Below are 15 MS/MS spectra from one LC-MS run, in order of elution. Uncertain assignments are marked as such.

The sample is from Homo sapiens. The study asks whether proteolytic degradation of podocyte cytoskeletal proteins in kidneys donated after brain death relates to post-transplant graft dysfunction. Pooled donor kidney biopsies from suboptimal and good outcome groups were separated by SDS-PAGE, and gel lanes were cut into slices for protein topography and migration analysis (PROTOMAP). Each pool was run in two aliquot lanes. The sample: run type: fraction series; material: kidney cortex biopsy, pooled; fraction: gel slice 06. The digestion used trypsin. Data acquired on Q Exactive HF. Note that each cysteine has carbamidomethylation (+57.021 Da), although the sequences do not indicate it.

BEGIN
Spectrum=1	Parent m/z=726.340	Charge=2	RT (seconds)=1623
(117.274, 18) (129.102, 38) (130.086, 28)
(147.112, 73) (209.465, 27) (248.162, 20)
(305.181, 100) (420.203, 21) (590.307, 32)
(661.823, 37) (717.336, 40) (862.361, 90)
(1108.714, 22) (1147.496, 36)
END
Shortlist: {"EFRGQEN[Deamidated]GLDGTK": 0.99}
Cleavages seen: 6 of 12
Species: Homo sapiens
Interpreted peaks: 129.102 = y1-H2O, 130.086 = y1-NH3, 147.112 = y1, 248.162 = y2, 305.181 = y3, 420.203 = y4, 590.307 = y6, 661.823 = y12^2+, 717.336 = precursor-H2O^2+, 862.361 = b7, 1147.496 = b10

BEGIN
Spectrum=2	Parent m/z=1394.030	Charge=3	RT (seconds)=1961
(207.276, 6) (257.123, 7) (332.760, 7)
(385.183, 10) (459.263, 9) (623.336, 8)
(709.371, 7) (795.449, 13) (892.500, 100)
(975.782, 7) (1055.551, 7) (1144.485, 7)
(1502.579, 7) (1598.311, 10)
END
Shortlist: {"VDTQIKDKVM[Oxidation]ASPLQITPQTATVAFDN[Deamidated]VHFEYIEGQK as its M+1 isotope": 0.20, "VDTQIKDKVM[Oxidation]ASPLQITPQTATVAFDNVHFEYIEGQK as its M+2 isotope": 0.15, "VDTQIKDKVM[Oxidation]ASPLQITPQTATVAFDNVHFEYIEGQ[Deamidated]K as its M+1 isotope": 0.05, "VDTQIKDKVM[Oxidation]ASPLQITPQ[Deamidated]TATVAFDNVHFEYIEGQK as its M+1 isotope": 0.05}
A deamidated peptide is hard to tell from a heavier isotope of the unmodified one.
Interpreted peaks for the leading candidate: 623.336 = b11^2+, 892.500 = b16^2+, 1055.551 = b19^2+

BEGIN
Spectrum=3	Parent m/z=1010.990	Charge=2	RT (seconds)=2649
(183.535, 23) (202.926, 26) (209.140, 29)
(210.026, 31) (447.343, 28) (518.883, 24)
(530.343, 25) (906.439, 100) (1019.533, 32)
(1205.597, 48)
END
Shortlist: {"LASPSEETWITCDNKIR as its M+1 isotope": 0.90}
Cleavages seen: 4 of 16
Species: Homo sapiens
Interpreted peaks: 530.343 = y4, 906.439 = y7, 1019.533 = y8, 1205.597 = y9

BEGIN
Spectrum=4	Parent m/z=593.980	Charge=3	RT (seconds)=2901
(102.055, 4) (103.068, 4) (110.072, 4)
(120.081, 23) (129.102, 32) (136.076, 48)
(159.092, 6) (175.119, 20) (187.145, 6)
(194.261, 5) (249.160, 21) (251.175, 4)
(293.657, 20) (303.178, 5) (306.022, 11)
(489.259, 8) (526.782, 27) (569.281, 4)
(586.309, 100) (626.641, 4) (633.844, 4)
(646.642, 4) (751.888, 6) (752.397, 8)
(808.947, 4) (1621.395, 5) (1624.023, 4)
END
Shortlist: {"YLKREENFLPWQR as its M+1 isotope": 0.50, "YLKREEN[Deamidated]FLPWQR": 0.40}
A deamidated peptide is hard to tell from a heavier isotope of the unmodified one.
Species: Homo sapiens
Interpreted peaks for the leading candidate: 102.055 = imm. E, 120.081 = imm. F, 136.076 = imm. Y, 159.092 = imm. W, 175.119 = y1, 249.160 = a2, 293.657 = y4^2+, 303.178 = y2, 489.259 = y3, 569.281 = y4-NH3, 586.309 = y4, 751.888 = y11^2+

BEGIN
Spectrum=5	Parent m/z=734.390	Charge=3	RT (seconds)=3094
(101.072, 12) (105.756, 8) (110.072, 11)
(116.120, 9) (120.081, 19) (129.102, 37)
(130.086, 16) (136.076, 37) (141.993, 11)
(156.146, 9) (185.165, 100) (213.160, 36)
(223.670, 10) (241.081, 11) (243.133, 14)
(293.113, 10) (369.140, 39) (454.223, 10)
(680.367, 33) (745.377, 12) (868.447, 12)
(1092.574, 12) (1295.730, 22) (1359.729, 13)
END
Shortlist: {"VIEEQLEPAVEKISIM[Oxidation]AER as its M+1 isotope": 0.60}
Interpreted peaks: 101.072 = imm. Q, 185.165 = a2, 213.160 = b2, 680.367 = y12^2+, 1092.574 = y9, 1295.730 = y12-CH4SO, 1359.729 = y12

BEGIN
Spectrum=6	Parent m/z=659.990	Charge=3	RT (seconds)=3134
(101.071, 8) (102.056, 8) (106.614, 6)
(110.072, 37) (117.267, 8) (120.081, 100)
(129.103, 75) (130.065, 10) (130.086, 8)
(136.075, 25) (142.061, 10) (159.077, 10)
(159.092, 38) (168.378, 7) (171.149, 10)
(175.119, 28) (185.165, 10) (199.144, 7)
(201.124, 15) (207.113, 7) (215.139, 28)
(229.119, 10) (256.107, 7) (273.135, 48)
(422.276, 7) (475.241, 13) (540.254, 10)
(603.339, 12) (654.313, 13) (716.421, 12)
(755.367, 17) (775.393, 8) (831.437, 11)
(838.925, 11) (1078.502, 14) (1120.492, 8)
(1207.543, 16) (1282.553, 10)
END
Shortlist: {"NWKEIVESCDLKNWR as its M+1 isotope": 0.85, "N[Deamidated]WKEIVESCDLKNWR": 0.15}
A deamidated peptide is hard to tell from a heavier isotope of the unmodified one.
Cleavages seen: 8 of 14
Species: Homo sapiens
Interpreted peaks for the leading candidate: 102.056 = imm. E, 159.092 = imm. W, 175.119 = y1, 273.135 = a2, 475.241 = y3, 540.254 = b4-H2O, 603.339 = y4, 654.313 = b5-NH3, 716.421 = y5, 831.437 = y6, 838.925 = y13^2+, 1078.502 = y8, 1207.543 = y9

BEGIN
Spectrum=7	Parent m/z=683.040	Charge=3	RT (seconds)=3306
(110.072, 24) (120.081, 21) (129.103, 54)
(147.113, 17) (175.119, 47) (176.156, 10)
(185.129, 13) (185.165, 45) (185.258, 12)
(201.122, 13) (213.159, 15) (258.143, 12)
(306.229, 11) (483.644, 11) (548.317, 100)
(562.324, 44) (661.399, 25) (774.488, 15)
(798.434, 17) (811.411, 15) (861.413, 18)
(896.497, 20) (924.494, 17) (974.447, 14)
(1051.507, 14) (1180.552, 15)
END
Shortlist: {"VIEKNVDPETM[Oxidation]LLPYLR as its M+1 isotope": 0.85, "VIEKNVDP[Oxidation]ETMLLPYLR as its M+1 isotope": 0.05}
Localization is not certain.
Cleavages seen: 6 of 16
Species: Homo sapiens
Interpreted peaks for the leading candidate: 175.119 = y1, 185.165 = a2, 213.159 = b2, 258.143 = internal EK, 548.317 = y4, 661.399 = y5, 774.488 = y6, 798.434 = b7

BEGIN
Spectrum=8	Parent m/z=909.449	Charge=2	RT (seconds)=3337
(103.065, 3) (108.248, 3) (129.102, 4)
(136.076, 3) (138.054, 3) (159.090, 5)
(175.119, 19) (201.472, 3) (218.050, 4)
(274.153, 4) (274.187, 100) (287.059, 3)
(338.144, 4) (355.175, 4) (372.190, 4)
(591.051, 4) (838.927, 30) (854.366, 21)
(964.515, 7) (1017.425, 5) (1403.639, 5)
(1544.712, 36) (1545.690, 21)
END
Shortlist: {"[Delta:H(2)C(2)]-DGRQQQDYWLIDVR": 0.40}
Interpreted peaks: 136.076 = imm. Y, 159.090 = imm. W, 175.119 = y1, 274.187 = y2, 338.144 = b3-NH3, 355.175 = b3, 372.190 = y3-NH3, 838.927 = y13^2+, 854.366 = b7, 964.515 = y7, 1017.425 = b8, 1544.712 = b12

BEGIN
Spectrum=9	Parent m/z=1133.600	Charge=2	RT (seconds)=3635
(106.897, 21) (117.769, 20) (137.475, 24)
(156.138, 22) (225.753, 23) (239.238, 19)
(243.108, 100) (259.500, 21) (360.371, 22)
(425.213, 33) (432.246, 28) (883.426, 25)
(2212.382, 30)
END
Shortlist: {"NQSIAIELSDLVVYCKPTSK as its M+1 isotope": 0.60}
Interpreted peaks: 243.108 = b2, 425.213 = b4-H2O, 432.246 = y4, 883.426 = y7

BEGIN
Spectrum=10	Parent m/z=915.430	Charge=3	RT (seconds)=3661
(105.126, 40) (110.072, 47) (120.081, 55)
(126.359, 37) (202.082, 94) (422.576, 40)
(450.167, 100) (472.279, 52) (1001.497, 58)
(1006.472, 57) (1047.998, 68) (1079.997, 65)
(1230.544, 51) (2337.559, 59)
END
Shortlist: no peptide assigned

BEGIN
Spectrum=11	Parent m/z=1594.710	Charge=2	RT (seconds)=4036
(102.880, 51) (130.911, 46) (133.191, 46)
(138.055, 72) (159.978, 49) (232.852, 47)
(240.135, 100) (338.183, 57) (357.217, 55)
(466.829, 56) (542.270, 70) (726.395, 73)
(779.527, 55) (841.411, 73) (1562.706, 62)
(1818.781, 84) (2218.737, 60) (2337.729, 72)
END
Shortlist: {"GSLVKDSQYEM[Oxidation]DSEFEGELADDLAGFYR as its M+1 isotope": 0.60}
Interpreted peaks: 240.135 = b3-H2O, 338.183 = y2, 357.217 = b4, 542.270 = y4, 726.395 = y6, 841.411 = y7

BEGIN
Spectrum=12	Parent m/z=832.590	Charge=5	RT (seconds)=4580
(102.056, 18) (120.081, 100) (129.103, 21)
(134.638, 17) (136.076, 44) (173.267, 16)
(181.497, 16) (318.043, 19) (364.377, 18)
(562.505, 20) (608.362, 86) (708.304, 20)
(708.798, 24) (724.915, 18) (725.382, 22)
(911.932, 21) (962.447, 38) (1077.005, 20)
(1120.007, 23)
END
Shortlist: {"YEEGLVHNGWDDLEFLSDITEEDLEEAGVQDPAHKR as its M+3 isotope": 0.30, "YEEGLVHN[Deamidated]GWDDLEFLSDITEEDLEEAGVQDPAHKR as its M+2 isotope": 0.25}
A deamidated peptide is hard to tell from a heavier isotope of the unmodified one.
Interpreted peaks for the leading candidate: 102.056 = imm. E, 120.081 = imm. F, 136.076 = imm. Y, 608.362 = y5, 708.304 = b12^2+, 725.382 = y13^2+, 911.932 = y16^2+, 962.447 = y17^2+, 1120.007 = y20^2+

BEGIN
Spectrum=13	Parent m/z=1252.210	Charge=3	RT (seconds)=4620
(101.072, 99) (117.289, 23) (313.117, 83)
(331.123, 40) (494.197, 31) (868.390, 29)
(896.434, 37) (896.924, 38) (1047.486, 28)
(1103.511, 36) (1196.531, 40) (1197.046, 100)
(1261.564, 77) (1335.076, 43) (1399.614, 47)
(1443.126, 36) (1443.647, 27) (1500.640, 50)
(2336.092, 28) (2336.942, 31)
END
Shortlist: {"DSQYEMDSEFEGELADDLAGFYRSEYMEGN[Deamidated]VR as its M+1 isotope": 0.90}
Cleavages seen: 10 of 31
Species: Homo sapiens
Interpreted peaks: 101.072 = imm. Q, 313.117 = b3-H2O, 331.123 = b3, 494.197 = b4, 896.924 = y15^2+, 1197.046 = y21^2+, 1261.564 = y22^2+, 1335.076 = b23^2+, 1399.614 = y24^2+, 1443.126 = y25^2+, 1500.640 = y26^2+, 2336.092 = y20

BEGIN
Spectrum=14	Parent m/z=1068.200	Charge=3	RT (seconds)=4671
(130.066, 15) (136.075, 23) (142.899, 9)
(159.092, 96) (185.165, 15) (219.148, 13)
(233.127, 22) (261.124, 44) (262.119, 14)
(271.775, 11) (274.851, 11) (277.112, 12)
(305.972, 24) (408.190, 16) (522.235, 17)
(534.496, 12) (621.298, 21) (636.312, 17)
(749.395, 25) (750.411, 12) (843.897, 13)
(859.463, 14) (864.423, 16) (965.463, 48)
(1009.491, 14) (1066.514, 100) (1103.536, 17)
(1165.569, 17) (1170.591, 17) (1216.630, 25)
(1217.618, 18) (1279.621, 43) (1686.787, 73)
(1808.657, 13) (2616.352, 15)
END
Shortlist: {"VFQDKQIEDLWLPYFNVTTDITASAMR as its M+1 isotope": 0.90}
Cleavages seen: 11 of 26
Species: Homo sapiens
Interpreted peaks: 136.075 = imm. Y, 159.092 = imm. W, 219.148 = a2, 233.127 = internal PY-CO, 261.124 = internal PY, 262.119 = internal FN, 408.190 = internal PYF, 522.235 = internal PYFN, 621.298 = internal PYFNV, 636.312 = y6, 749.395 = y7, 843.897 = y15^2+, 859.463 = b7, 864.423 = y8, 965.463 = y9, 1066.514 = y10, 1103.536 = b9, 1165.569 = y11, 1216.630 = b10, 1279.621 = y12, 1686.787 = y15

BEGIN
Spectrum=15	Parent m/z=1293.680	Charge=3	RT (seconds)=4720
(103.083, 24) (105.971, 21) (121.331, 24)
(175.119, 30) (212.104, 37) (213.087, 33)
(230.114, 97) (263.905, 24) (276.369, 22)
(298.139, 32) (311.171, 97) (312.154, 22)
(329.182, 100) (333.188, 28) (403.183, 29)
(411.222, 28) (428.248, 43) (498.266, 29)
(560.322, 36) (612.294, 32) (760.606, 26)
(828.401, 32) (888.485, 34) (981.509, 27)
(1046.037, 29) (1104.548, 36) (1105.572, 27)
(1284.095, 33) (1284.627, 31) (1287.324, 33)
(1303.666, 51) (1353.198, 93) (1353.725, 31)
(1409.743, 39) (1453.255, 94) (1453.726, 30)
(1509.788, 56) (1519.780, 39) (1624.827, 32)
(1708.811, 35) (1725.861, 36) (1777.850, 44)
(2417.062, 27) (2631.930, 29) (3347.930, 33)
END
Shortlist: {"QTVVSDTELSIVESSVISLLQ[Deamidated]EAESKSELSQNISAR as its M+1 isotope": 0.90}
Cleavages seen: 17 of 35
Species: Homo sapiens
Interpreted peaks: 175.119 = y1, 212.104 = b2-H2O, 213.087 = b2-NH3, 230.114 = b2, 311.171 = b3-H2O, 312.154 = b3-NH3, 329.182 = b3, 333.188 = y3, 403.183 = internal VSDT, 411.222 = b4-NH3, 428.248 = b4, 560.322 = y5, 612.294 = b6-H2O, 888.485 = y8, 1046.037 = y19^2+, 1104.548 = y10, 1287.324 = precursor-H2O^3+, 1303.666 = y24^2+, 1353.198 = y25^2+, 1409.743 = y26^2+, 1453.255 = y27^2+, 1509.788 = y28^2+, 1519.780 = y14, 1624.827 = y30^2+, 1725.861 = y32^2+, 1777.850 = y16